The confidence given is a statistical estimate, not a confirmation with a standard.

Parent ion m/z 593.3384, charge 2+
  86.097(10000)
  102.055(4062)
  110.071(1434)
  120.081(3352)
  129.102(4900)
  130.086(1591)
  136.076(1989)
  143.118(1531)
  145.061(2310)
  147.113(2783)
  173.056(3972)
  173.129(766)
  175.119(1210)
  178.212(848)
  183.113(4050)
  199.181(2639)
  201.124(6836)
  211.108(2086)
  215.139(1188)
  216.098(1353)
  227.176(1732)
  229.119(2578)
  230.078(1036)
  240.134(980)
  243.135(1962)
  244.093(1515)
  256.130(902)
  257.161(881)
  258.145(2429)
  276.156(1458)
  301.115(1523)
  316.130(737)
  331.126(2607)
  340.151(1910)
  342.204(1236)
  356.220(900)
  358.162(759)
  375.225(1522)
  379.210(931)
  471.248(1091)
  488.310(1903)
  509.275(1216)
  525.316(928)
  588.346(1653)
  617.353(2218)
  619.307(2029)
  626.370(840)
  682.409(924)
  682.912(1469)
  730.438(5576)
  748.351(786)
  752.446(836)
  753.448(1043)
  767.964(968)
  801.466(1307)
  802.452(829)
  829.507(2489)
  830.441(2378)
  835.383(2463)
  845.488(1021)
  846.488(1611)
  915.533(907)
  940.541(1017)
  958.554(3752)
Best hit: NEIVIEIIN[Deamidated]K
Match confidence: 99%
Mass error: -2.5 ppm
Cleavages seen: 7 of 9
Neutral mass: 1184.662 Da
Order not fixed by the main ion series: N1-E2, I8-N9
Annotated peaks: immonium L/I = 86.10; immonium E = 102.06; y1-H2O = 129.10; y1-NH3 = 130.09; y1 = 147.11; a2 = 216.10; b2 = 244.09; b3-NH3 = 340.15; internal EIV = 342.20; internal IEI = 356.22; y3 = 375.23; internal EIIN[Deamidated] = 471.25; y4 = 488.31; y5 = 617.35; y6 = 730.44; y7 = 829.51

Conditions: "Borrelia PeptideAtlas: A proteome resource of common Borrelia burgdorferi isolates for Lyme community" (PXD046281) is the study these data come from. Material from Borreliella burgdorferi was analysed. Sample details: run type: fraction series; strain: B31-5A4; extract: total proteome, high pH reversed-phase fractionation; fraction: fraction 8.